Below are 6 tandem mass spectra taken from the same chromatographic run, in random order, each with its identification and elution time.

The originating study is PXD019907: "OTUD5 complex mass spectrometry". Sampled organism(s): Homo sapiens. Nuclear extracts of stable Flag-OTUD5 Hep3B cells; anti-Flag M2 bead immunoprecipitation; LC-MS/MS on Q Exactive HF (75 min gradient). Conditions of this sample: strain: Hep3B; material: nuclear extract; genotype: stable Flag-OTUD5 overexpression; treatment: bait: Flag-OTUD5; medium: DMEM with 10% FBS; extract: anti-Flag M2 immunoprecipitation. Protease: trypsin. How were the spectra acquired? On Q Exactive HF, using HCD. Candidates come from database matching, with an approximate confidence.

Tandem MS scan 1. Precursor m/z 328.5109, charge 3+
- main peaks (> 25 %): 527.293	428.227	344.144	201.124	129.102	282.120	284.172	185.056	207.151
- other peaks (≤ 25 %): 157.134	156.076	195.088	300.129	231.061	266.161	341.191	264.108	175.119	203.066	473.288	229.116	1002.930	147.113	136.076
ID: IDDIVSGHK
Confidence: very strong, 99%
Assigned peaks:
mz,ion
129.10,y1-H2O
147.11,y1
195.09,int(GH)
201.12,a2
203.07,int(DD-CO)
229.12,b2
231.06,int(DD)
264.11,int(SGH-H2O)
266.16,y2-H2O
282.12,int(SGH)
284.17,y2
341.19,y3
344.14,b3
428.23,y4
527.29,y5
RT (min): 16.4

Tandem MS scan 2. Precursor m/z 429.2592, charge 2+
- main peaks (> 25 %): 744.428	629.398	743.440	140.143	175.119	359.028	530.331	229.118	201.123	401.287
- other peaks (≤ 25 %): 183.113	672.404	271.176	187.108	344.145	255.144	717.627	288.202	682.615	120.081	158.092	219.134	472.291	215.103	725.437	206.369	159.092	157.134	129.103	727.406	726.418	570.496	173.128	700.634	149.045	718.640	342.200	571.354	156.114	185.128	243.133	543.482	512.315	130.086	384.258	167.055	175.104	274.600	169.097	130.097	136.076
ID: IDVEILR
Confidence: very strong, 99%
Assigned peaks:
mz,ion
158.09,y1-NH3
175.12,y1
187.11,int(DV-CO)
201.12,a2
215.10,int(DV)
229.12,b2
243.13,int(EI)
271.18,y2-NH3
288.20,y2
342.20,int(VEI)
344.15,int(DVE)
384.26,y3-NH3
401.29,y3
512.32,y4-H2O
530.33,y4
629.40,y5
726.42,y6-H2O
727.41,y6-NH3
744.43,y6
RT (min): 40.6

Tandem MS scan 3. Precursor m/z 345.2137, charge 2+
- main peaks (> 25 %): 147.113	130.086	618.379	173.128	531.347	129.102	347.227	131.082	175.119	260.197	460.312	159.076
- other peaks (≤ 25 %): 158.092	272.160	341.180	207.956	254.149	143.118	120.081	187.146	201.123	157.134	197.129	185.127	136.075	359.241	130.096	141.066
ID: ASAISIK
Confidence: very strong, 99%
Assigned peaks:
mz,ion
129.10,y1-H2O
130.09,y1-NH3
131.08,a2
141.07,b2-H2O
147.11,y1
157.13,int(AI-CO)
159.08,b2
173.13,int(IS-CO)
185.13,int(AI)
201.12,int(IS)
254.15,int(SAI-H2O)
260.20,y2
272.16,int(SAI)
347.23,y3
460.31,y4
531.35,y5
618.38,y6
RT (min): 18.9

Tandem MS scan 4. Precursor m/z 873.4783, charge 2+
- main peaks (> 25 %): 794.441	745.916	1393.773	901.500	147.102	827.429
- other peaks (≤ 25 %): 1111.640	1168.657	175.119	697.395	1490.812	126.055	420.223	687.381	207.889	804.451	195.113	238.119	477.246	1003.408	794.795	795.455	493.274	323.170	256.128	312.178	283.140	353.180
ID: ASPPPQGPLPGPPGALHR
Confidence: very strong, 99%
Assigned peaks:
mz,ion
175.12,y1
195.11,int(PP)
238.12,b3-H2O
256.13,b3
283.14,int(PQG)
312.18,y2
323.17,int(PPQ)
353.18,b4
420.22,int(PPPQ)
477.25,int(PPPQG)
493.27,int(PQGPL)
697.40,y14²⁺
745.92,y15²⁺
794.44,y16²⁺
804.45,y8
827.43,b9-H2O
901.50,y9
1111.64,y11
1168.66,y12
1393.77,y14
1490.81,y15
RT (min): 32.1

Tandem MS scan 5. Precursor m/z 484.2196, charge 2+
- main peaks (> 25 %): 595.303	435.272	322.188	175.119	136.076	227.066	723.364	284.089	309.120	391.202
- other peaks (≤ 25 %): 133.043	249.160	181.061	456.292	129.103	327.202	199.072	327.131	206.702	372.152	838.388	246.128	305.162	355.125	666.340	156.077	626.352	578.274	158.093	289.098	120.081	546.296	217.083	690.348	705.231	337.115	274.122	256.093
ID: EDGAC[Carbamidomethyl]LFR
Confidence: very strong, 99%
Assigned peaks:
mz,ion
120.08,F immonium
133.04,C(cam) immonium
158.09,y1-NH3
175.12,y1
217.08,a2
227.07,b2-H2O
246.13,int(C[Carbamidomethyl]L-CO)
274.12,int(C[Carbamidomethyl]L)
284.09,b3-H2O
289.10,int(GAC[Carbamidomethyl])
305.16,y2-NH3
322.19,y2
355.13,b4-H2O
435.27,y3
578.27,y4-NH3
595.30,y4
666.34,y5
723.36,y6
838.39,y7
RT (min): 25.9

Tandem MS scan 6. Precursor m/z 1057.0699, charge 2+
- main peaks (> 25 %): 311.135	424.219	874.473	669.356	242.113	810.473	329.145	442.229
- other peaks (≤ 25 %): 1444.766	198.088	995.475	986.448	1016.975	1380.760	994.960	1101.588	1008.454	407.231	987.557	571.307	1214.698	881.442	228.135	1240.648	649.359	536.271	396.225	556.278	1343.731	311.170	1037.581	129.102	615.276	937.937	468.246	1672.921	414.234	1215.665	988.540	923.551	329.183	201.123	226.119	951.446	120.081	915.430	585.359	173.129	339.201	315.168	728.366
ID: [Acetyl]-AQSINITELNLPQLEM[Oxidation]LK
Confidence: very strong, 99%
Assigned peaks:
mz,ion
129.10,y1-H2O
173.13,int(SI-CO)
201.12,int(SI)
226.12,int(PQ)
228.14,int(IN)
242.11,b2
311.14,b3-H2O
311.17,int(QSI-H2O)
315.17,int(SIN)
329.15,b3
329.18,int(QSI)
339.20,int(LPQ)
407.23,y3
414.23,a4
424.22,b4-H2O
442.23,b4
468.25,int(PQLE)
536.27,y4
556.28,b5
585.36,y5-CH4SO
649.36,y5
669.36,b6
728.37,int(PQLEM[Oxidation]L)
810.47,y7-CH4SO
874.47,y7
881.44,b8-H2O
923.55,y8-CH4SO
987.56,y8
1101.59,y9
1214.70,y10
1343.73,y11
1444.77,y12
RT (min): 69.2